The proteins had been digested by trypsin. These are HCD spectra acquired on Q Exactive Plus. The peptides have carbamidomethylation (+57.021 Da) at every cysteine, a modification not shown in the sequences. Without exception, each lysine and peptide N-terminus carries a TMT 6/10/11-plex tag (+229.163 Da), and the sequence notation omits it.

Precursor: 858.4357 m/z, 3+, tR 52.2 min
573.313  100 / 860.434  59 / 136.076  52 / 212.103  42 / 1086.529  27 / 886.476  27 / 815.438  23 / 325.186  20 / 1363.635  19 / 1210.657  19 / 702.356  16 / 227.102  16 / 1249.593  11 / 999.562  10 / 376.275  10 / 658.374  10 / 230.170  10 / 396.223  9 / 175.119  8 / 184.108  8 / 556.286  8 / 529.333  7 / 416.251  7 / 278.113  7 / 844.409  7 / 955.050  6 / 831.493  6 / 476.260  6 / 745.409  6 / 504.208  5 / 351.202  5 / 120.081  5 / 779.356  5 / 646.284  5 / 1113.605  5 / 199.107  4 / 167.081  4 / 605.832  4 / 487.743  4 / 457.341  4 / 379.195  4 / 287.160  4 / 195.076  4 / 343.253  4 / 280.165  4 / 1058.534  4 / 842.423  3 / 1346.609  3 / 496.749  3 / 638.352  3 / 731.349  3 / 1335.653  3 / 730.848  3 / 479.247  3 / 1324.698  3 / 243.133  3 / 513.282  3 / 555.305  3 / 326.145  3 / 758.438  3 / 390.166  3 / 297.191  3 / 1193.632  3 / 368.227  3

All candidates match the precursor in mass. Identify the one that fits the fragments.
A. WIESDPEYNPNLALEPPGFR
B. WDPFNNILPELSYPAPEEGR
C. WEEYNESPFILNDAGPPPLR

Answer: A, WIESDPEYNPNLALEPPGFR.

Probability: 0.99
Assigned peaks:
120.08	imm F
136.08	imm Y
175.12	y(1)
184.11	int. NP-CO
199.11	int. PE-CO
212.10	int. NP
227.10	int. PE
230.17	intact tag
243.13	int. IE
278.11	int. YN
287.16	y(5)++
325.19	int. PNL
326.15	int. NPN
390.17	int. PEY
396.22	int. PNLA
416.25	b(1)
476.26	y(4)
504.21	int. PEYN
529.33	b(2)
556.29	y(5)-NH3
573.31	y(5)
605.83	y(11)++
638.35	int. PNLALE
658.37	b(3)
702.36	y(6)
745.41	b(4)
815.44	y(7)
842.42	b(5)-H2O
860.43	b(5)
886.48	y(8)
999.56	y(9)
1058.53	a(7)
1086.53	b(7)
1113.61	y(10)
1193.63	y(11)-NH3
1210.66	y(11)
1249.59	b(8)
1324.70	y(12)
1346.61	b(9)-NH3
1363.64	b(9)